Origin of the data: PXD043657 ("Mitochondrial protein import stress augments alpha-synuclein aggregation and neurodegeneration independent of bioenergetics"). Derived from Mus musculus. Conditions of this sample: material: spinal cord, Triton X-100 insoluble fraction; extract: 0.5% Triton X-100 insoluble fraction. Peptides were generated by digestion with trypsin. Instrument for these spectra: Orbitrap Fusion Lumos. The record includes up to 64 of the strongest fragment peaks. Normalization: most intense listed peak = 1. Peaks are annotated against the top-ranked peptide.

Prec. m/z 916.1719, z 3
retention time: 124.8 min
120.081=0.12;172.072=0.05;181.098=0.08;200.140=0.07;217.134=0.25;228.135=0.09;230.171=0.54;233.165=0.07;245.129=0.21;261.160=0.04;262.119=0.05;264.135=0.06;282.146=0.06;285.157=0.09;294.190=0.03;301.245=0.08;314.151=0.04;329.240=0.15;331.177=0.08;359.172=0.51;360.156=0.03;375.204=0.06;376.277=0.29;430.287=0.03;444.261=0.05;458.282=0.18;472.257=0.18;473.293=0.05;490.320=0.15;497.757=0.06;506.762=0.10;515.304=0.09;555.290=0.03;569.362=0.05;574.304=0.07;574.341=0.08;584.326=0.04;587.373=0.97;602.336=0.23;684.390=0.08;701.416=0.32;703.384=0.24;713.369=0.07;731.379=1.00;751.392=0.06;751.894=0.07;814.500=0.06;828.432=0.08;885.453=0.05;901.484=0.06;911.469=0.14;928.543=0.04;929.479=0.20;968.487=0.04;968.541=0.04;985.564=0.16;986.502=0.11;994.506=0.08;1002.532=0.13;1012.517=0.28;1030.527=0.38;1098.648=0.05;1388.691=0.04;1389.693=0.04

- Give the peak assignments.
  imm(F) (120.081), int. GN (172.072), int. NL-CO (200.140), int. PF-CO (217.134), int. NL (228.135), intact tag (230.171), int. LF-CO (233.165), int. PF (245.129), int. LF (261.160), int. FN (262.119), int. IGN (285.157), y3^2 (294.190), a1 (301.245), b1 (329.240), int. PFN (359.172), int. FNL (375.204), y1 (376.277), a2 (430.287), b2 (458.282), int. PFNL (472.257), y2-NH3 (473.293), y2 (490.320), b3 (515.304), y3-H2O (569.362), a4 (574.341), b4-H2O (584.326), y3 (587.373), b4 (602.336), y4-NH3 (684.390), y4 (701.416), a5 (703.384), b5-H2O (713.369), b5 (731.379), y5 (814.500), b6 (828.432), a7 (901.484), b7-H2O (911.469), y6 (928.543), b7 (929.479), y7-NH3 (968.541), y7 (985.564), a8 (1002.532), b8-H2O (1012.517), b8 (1030.527), y8 (1098.648), b11 (1388.691), b11 iso1 (1389.693)

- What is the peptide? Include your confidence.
  * [TMT6plex]-VEGSEPTTPFNLFIGNLNPNK[TMT6plex] (99%)

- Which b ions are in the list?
  b1, b2, b3, b4, b5, b6, b7, b8 and b11.

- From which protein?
  Nucleolin (Ncl, P09405), residues 300 to 320.